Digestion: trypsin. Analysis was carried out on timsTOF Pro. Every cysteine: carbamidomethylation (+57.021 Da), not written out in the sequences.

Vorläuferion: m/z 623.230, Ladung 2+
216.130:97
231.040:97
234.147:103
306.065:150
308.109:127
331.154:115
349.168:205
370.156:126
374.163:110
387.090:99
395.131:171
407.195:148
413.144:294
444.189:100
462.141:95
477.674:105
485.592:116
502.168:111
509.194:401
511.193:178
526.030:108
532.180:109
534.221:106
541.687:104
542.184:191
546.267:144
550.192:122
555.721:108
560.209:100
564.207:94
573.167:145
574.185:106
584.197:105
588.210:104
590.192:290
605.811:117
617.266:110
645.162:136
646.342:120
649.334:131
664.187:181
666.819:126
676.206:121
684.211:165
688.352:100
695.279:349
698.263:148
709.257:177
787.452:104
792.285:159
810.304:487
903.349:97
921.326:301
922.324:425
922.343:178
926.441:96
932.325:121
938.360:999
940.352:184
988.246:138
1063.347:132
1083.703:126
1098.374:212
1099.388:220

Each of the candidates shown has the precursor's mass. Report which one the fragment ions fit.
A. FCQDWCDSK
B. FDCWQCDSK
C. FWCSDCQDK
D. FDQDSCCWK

FCQDWCDSK, choice A. Matched b and y ions stand at 7 for A, 3 for B, 0 for C and 0 for D.

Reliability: 0.99
Peaks accounted for: 216.13: y2-H2O; 234.15: y2; 308.11: b2; 331.15: y3-H2O; 349.17: y3; 462.14: int DWC; 509.19: y4; 695.28: y5; 792.29: y6-H2O; 810.30: y6; 921.33: y7-NH3; 938.36: y7; 1098.37: y8